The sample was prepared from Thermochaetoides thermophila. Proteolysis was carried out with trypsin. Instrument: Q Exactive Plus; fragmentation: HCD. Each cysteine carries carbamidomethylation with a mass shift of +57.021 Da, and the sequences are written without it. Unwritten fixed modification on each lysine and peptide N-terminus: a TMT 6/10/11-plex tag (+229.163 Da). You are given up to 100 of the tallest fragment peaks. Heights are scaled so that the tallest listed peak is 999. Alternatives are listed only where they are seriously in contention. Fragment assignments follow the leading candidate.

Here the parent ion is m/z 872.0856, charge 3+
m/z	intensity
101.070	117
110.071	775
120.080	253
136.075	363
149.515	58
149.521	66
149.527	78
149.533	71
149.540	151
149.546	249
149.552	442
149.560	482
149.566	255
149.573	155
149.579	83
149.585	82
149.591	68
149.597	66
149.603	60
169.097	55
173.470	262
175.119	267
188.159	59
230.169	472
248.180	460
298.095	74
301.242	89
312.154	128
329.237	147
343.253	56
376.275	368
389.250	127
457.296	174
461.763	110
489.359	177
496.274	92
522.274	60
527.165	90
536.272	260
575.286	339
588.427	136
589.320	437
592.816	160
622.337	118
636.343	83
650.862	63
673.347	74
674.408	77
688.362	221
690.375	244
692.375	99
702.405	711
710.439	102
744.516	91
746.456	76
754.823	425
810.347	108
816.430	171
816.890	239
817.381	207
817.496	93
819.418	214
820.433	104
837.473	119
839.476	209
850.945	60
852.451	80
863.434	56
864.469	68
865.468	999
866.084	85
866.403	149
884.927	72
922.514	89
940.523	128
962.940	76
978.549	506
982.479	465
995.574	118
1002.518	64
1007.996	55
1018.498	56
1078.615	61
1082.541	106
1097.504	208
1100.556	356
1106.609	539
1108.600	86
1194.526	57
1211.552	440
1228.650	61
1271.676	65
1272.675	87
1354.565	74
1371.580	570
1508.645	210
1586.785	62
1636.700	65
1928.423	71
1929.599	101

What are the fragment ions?
865.468  b5
110.071  immonium H
702.405  b4
1371.580  y11
1106.609  b7
978.549  b6
230.169  whole tag
982.479  y8
1211.552  y10
589.320  b3
754.823  y12++
136.075  immonium Y
175.119  y1
690.375  y6
816.890  b11++
819.418  y7
1508.645  y12
1097.504  y9
866.403  p-NH3+++
329.237  b1
389.250  y3
837.473  a5
622.337  b8++
101.070  immonium Q
810.347  y13-NH3++
527.165  HCND internal
301.242  a1
866.084  p-H2O+++
674.408  a4
962.940  b13++
298.095  HC internal
1354.565  y11-NH3
673.347  y6-NH3
1636.700  y13
1078.615  a7
1194.526  y10-NH3

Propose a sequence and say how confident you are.
VMEIYLQHCNDYETAETLR
ID confidence: fairly high, 95%

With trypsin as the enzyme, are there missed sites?
Count: 0.

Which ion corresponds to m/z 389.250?
m/z 389.250 is identified as y3, representing the last 3 residues (TLR), charge 1+.

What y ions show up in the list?
y1, y3, y6, y7, y8, y9, y10, y11, y12 and y13.